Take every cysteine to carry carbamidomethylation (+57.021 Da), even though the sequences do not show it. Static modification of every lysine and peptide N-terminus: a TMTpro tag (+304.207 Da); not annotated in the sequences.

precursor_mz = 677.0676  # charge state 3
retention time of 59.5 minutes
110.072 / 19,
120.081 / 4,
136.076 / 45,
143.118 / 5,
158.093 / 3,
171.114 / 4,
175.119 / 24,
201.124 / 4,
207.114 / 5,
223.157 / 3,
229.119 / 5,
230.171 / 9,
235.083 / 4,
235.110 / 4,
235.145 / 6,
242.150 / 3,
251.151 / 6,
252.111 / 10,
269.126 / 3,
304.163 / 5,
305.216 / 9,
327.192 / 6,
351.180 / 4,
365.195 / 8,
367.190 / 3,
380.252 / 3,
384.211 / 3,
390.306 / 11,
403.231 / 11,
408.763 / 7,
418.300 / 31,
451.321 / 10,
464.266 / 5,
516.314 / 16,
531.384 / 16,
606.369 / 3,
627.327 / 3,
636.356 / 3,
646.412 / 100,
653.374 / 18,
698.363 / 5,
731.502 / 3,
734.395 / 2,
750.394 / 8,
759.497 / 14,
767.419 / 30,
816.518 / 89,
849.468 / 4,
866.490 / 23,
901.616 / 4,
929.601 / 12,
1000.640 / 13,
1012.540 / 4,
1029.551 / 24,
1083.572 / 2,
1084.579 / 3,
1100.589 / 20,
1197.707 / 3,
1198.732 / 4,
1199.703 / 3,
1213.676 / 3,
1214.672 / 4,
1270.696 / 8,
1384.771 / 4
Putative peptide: ILDIGLAYVNHLVER
Assignment confidence: 99%
Mods: only the fixed ones; Mass error: +5.8 ppm; Intensity explained: 88%; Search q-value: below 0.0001; Protein match: Vacuolar protein sorting-associated protein 41 homolog (Vps41, Q5KU39); Order taken from the database: none
Assigned peaks:
646.41,b3
816.52,b5
136.08,imm. Y
418.30,b1
767.42,y6
1029.55,y8
175.12,y1
866.49,y7
1100.59,y9
110.07,imm. H
653.37,y5
531.38,b2
516.31,y4
759.50,b4
1000.64,b7
929.60,b6
403.23,y3
390.31,a1
252.11,internal NH
305.22,cleaved tag
1270.70,y11
750.39,y6-17
365.20,internal NHL
251.15,internal HL
327.19,y5^2+
143.12,internal IG-28
229.12,internal LD
207.11,internal AY-28
464.27,internal VNHL
304.16,y2
171.11,internal IG
351.18,internal VNH
849.47,y7-17
1214.67,y10 isotope
235.11,internal AY
201.12,internal LD-28
731.50,a4
384.21,y6^2+
223.16,internal HL-28
1084.58,y9-17 isotope
242.15,internal GLA
1213.68,y10
158.09,y1-17
1083.57,y9-17

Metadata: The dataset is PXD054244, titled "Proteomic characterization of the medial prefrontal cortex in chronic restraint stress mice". The sample was obtained from Mus musculus. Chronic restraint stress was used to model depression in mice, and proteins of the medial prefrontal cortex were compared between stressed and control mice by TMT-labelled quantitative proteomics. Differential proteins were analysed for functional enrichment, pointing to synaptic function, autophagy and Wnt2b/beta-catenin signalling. Sample conditions: material: medial prefrontal cortex. Peptides were generated by digestion with trypsin. Acquisition was done on Orbitrap Fusion Lumos.